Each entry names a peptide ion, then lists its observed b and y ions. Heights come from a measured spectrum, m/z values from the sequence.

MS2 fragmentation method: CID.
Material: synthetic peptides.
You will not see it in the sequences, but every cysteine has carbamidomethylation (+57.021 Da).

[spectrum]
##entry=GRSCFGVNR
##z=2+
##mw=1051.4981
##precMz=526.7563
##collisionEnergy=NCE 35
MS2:
• 175.119,28 = y1
• 214.130,17 = b2
• 223.130,1 = y4^2
• 231.100,2 = b4^2
• 289.162,19 = y2
• 296.664,1 = y5^2
• 301.162,7 = b3
• 333.145,3 = b6^2
• 382.679,4 = b7^2
• 388.230,10 = y3
• 420.195,9 = y7^2
• 439.701,2 = b8^2
• 445.252,65 = y4
• 461.193,15 = b4
• 498.246,26 = y8^2
• 592.320,57 = y5
• 608.261,21 = b5
• 665.282,29 = b6
• 752.351,33 = y6
• 764.351,69 = b7
• 839.383,100 = y7
• 878.394,64 = b8
• 995.484,1 = y8

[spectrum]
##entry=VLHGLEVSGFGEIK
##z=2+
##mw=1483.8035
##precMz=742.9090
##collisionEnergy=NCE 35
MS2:
• 213.160,1 = b2
• 260.197,2 = y2
• 350.219,8 = b3
• 369.195,1 = y7^2
• 374.721,1 = b7^2
• 389.239,1 = y3
• 407.240,2 = b4
• 418.237,3 = b8^2
• 446.261,2 = y4
• 483.251,1 = y9^2
• 520.282,6 = b10^2
• 520.324,6 = b5
• 568.303,1 = y11^2
• 593.329,2 = y5
• 613.314,1 = b12^2
• 636.833,100 = y12^2
• 649.367,42 = b6
• 650.351,19 = y6
• 669.856,1 = b13^2
• 693.375,5 = y13^2
• 737.383,3 = y7
• 748.435,2 = b7
• 835.467,4 = b8
• 836.451,11 = y8
• 892.489,1 = b9
• 965.494,14 = y9
• 1039.557,4 = b10
• 1078.578,9 = y10
• 1096.579,2 = b11
• 1135.599,31 = y11
• 1225.621,7 = b12
• 1272.658,3 = y12
• 1338.705,4 = b13
• 1385.742,1 = y13

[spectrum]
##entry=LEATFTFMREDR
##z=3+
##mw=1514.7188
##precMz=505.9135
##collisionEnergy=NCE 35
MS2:
• 175.119,1 = y1
• 243.134,16 = b2
• 288.148,1 = y4^2
• 290.146,1 = y2
• 314.171,2 = b3
• 353.669,1 = y5^2
• 415.219,1 = b4
• 419.188,1 = y3
• 427.203,1 = y6^2
• 477.727,2 = y7^2
• 549.276,1 = b9^2
• 551.261,6 = y8^2
• 562.287,1 = b5
• 575.290,1 = y4
• 601.785,10 = y9^2
• 613.797,1 = b10^2
• 637.303,100 = y10^2
• 663.335,1 = b6
• 671.311,1 = b11^2
• 701.825,14 = y11^2
• 810.403,1 = b7
• 1101.515,1 = y8

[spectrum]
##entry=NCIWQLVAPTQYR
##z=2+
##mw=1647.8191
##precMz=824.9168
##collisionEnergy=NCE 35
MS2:
• 275.081,3 = b2
• 338.182,2 = y2
• 368.193,1 = y6^2
• 388.165,8 = b3
• 417.727,1 = y7^2
• 466.241,2 = y3
• 474.269,1 = y8^2
• 538.298,1 = y9^2
• 567.289,1 = y4
• 574.244,5 = b4
• 631.338,1 = y10^2
• 664.341,100 = y5
• 687.880,1 = y11^2
• 702.303,6 = b5
• 735.378,95 = y6
• 767.895,2 = y12^2
• 815.387,5 = b6
• 834.447,29 = y7
• 914.455,46 = b7
• 947.531,14 = y8
• 985.492,48 = b8
• 1075.589,11 = y9
• 1082.545,1 = b9
• 1183.593,1 = b10
• 1261.669,13 = y10
• 1311.651,2 = b11
• 1374.753,3 = y11
• 1474.715,2 = b12

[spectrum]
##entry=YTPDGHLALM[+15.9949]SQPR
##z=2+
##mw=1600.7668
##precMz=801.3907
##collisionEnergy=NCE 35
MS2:
• 265.118,1 = b2
• 272.172,3 = y2
• 362.171,1 = b3
• 400.230,1 = y3
• 428.203,1 = b8^2
• 466.255,1 = y8^2
• 477.198,1 = b4
• 487.262,5 = y4
• 534.219,1 = b5
• 534.785,1 = y9^2
• 558.263,1 = b10^2
• 563.295,11 = y10^2
• 620.809,1 = y11^2
• 634.298,5 = y5
• 669.335,100 = y12^2
• 671.278,5 = b6
• 714.335,1 = b13^2
• 719.859,6 = y13^2
• 747.382,12 = y6
• 784.362,15 = b7
• 818.419,16 = y7
• 855.400,4 = b8
• 931.503,11 = y8
• 968.484,5 = b9
• 1068.562,3 = y9
• 1115.519,3 = b10
• 1125.583,7 = y10
• 1202.551,1 = b11
• 1240.610,2 = y11
• 1330.610,4 = b12
• 1337.663,5 = y12
• 1427.662,1 = b13

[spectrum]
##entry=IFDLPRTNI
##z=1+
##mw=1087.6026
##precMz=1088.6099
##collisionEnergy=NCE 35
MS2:
• 347.193,1 = y3
• 376.187,1 = b3
• 489.271,1 = b4
• 503.294,3 = y4
• 586.324,1 = b5
• 600.346,24 = y5
• 713.430,100 = y6
• 742.425,3 = b6
• 828.457,4 = y7
• 843.472,2 = b7
• 957.515,4 = b8
• 975.526,32 = y8

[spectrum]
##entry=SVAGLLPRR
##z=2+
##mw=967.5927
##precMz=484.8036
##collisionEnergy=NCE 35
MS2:
• 175.119,51 = y1
• 187.108,33 = b2
• 258.145,7 = b3
• 271.182,11 = y4^2
• 315.166,12 = b4
• 327.724,11 = y5^2
• 331.220,3 = y2
• 356.235,31 = y6^2
• 391.753,100 = y7^2
• 428.250,99 = b5
• 428.273,99 = y3
• 441.288,12 = y8^2
• 541.334,38 = b6
• 541.357,38 = y4
• 638.387,4 = b7
• 654.441,9 = y5
• 711.462,21 = y6
• 782.500,29 = y7
• 794.488,40 = b8
• 881.568,1 = y8

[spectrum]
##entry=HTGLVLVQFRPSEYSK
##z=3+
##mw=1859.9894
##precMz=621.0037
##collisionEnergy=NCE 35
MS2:
• 199.108,3 = y3^2
• 205.113,1 = b4^2
• 234.145,4 = y2
• 239.114,7 = b2
• 296.135,2 = b3
• 311.190,1 = b6^2
• 397.208,13 = y3
• 409.219,3 = b4
• 498.287,4 = b9^2
• 507.256,7 = y8^2
• 508.288,6 = b5
• 526.251,2 = y4
• 571.285,9 = y9^2
• 576.338,7 = b10^2
• 620.820,1 = y10^2
• 621.372,1 = b6
• 624.864,1 = b11^2
• 677.362,9 = y11^2
• 710.336,9 = y6
• 720.440,6 = b7
• 726.896,10 = y12^2
• 732.902,9 = b13^2
• 783.438,11 = y13^2
• 811.949,100 = y14^2
• 814.433,10 = b14^2
• 857.949,27 = b15^2
• 862.473,65 = y15^2
• 866.437,9 = y7
• 995.567,8 = b9
• 1013.505,4 = y8
• 1141.564,3 = y9
• 1151.668,1 = b10
• 1240.632,2 = y10
• 1353.716,1 = y11